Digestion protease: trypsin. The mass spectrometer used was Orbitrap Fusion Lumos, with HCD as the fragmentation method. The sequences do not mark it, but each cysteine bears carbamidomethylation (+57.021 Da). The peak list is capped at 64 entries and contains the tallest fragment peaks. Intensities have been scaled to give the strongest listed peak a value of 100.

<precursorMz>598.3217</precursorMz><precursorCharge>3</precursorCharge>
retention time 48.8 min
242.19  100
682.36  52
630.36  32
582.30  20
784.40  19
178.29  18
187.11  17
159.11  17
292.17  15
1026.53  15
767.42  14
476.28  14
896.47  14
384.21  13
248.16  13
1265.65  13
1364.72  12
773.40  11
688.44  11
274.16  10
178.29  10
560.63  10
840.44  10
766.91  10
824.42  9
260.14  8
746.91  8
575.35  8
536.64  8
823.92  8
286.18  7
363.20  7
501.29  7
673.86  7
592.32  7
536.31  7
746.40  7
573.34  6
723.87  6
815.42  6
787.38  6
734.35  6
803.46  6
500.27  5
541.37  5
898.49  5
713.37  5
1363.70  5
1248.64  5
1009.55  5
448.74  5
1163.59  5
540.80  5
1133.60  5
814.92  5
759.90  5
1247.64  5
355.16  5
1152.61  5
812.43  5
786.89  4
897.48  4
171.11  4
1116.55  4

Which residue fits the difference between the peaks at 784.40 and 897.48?
The gap comes to 113.08. The residue that fits is leucine or isoleucine (L/I), residue mass 113.08.

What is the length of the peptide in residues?
Peptide length = 16 residues.

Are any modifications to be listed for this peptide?
No, there is none to report.

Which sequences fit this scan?
* LGMKPGEAIEHPWVTK (99%)

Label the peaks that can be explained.
  682.36 y12 2+
  630.36 y5
  582.30 b11 2+
  784.40 b8
  1026.53 b10
  767.42 y6
  896.47 y7
  384.21 y6 2+
  248.16 y2
  773.40 b14 2+
  274.16 a3
  560.63 y15 3+
  840.44 y15 2+
  824.42 b15 2+ M+1
  260.14 int. MK
  746.91 y13 2+ M+1
  823.92 b15 2+
  592.32 precursor-H2O 3+
  746.40 y13 2+
  723.87 b13 2+
  815.42 b15-H2O 2+ M+1
  713.37 b7
  1363.70 y12
  1248.64 y11-H2O
  1009.55 y8
  448.74 y7 2+
  1163.59 b11
  540.80 y9 2+
  814.92 b15-H2O 2+
  355.16 int. PGEA
  897.48 b9
  171.11 b2